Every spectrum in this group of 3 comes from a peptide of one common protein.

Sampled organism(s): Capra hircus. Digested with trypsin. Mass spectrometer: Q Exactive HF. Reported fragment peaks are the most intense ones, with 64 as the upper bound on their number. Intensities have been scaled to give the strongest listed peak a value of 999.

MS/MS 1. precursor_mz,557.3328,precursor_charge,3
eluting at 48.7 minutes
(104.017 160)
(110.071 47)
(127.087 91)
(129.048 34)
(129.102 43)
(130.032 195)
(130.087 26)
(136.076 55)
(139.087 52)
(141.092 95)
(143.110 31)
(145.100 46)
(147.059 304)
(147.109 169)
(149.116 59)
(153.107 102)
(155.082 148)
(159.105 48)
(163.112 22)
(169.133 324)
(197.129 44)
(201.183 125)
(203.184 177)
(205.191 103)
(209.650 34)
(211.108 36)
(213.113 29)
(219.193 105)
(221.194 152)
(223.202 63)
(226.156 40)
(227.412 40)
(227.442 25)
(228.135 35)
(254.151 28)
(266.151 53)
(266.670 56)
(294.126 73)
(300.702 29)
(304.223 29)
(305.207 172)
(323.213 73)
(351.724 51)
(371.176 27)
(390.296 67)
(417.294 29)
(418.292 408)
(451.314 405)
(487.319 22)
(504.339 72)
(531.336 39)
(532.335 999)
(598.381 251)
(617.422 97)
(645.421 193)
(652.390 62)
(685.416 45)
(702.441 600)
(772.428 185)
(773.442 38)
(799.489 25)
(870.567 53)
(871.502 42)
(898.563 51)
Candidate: (+304.21)-LNIGPVC(+71.04)FK(+304.21), strong, 90%
Fragment matches: b(2) (532.335) | b(4) (702.441) | b(1) (418.292) | y(1) (451.314) | PV-CO internal (169.133) | y(2) (598.381) | b(3) (645.421) | y(3) (772.428) | GP internal (155.082) | a(3) (617.422) | GP-CO internal (127.087) | a(2) (504.339) | a(1) (390.296) | a(6) (870.567) | b(6) (898.563) | b(4)-NH3 (685.416) | PV internal (197.129) | y(4) (871.502) | b(5) (799.489)

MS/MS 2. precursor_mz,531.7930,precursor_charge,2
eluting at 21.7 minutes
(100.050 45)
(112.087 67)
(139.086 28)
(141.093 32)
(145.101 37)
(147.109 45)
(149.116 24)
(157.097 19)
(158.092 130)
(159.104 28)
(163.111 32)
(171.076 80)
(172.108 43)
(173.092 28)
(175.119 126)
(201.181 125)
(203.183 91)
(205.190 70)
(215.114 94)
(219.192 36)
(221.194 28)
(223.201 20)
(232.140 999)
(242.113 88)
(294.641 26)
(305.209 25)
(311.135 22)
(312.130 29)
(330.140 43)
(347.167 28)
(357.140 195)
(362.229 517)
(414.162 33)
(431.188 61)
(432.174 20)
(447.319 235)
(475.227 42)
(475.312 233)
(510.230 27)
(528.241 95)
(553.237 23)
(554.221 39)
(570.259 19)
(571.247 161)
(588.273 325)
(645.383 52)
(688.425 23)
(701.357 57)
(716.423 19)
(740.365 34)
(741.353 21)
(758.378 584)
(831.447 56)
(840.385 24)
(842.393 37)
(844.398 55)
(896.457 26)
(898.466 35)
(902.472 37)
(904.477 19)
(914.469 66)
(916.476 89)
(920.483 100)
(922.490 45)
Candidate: (+304.21)-GLP(+15.99)GADGR, strong, 90%
Fragment matches: y(2) (232.140) | b(1) (362.229) | y(6) (588.273) | a(2) (447.319) | b(2) (475.312) | P(+15.99)GAD internal (357.140) | y(6)-NH3 (571.247) | y(1)-NH3 (158.092) | y(1) (175.119) | y(2)-NH3 (215.114) | P(+15.99)GA internal (242.113) | P(+15.99)G internal (171.076) | Imm-R-NH3 (112.087) | y(7) (701.357) | b(6) (831.447) | b(4) (645.383) | y(3)-NH3 (330.140) | y(5) (475.227) | P(+15.99)GADG internal (414.162) | y(3) (347.167) | y(6)²⁺ (294.641) | a(5) (688.425) | b(5) (716.423) | y(6)-H2O (570.259)

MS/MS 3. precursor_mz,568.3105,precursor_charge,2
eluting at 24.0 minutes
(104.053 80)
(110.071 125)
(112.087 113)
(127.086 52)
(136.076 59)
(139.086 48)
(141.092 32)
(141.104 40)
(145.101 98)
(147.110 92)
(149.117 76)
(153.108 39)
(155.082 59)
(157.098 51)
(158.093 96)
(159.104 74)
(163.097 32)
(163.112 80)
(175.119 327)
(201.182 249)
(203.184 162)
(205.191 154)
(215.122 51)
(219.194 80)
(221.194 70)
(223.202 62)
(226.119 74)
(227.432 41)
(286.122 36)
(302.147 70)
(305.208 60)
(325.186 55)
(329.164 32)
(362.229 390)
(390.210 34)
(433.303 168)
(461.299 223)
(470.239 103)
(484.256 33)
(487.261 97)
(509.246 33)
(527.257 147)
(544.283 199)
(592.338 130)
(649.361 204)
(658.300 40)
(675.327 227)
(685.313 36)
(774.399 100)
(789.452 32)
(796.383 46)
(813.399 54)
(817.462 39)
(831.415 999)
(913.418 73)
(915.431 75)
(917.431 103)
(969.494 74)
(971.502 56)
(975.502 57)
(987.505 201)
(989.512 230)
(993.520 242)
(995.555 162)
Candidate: (+304.21)-GVMGPAGSR, very strong, 99%
Fragment matches: b(1) (362.229) | y(1) (175.119) | y(7) (675.327) | b(2) (461.299) | b(4) (649.361) | y(6) (544.283) | a(2) (433.303) | y(6)-NH3 (527.257) | b(3) (592.338) | Imm-R-NH3 (112.087) | y(5)-NH3 (470.239) | y(8) (774.399) | y(5) (487.261) | y(1)-NH3 (158.093) | Imm-M (104.053) | GPA internal (226.119) | y(3)-NH3 (302.147) | y(7)-NH3 (658.300) | b(6) (817.462) | MGP internal (286.122) | y(4) (390.210) | y(7)-H2O²⁺ (329.164)

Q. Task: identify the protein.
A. Collagen type I alpha 2 chain (COL1A2, A0A452G3V6).

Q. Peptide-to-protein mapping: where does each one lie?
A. GLPGADGR (264-271), GVMGPAGSR (273-281), LNIGPVCFK (1120-1128).

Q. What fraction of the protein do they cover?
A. Coverage: 26 of 1128 residues, 2%.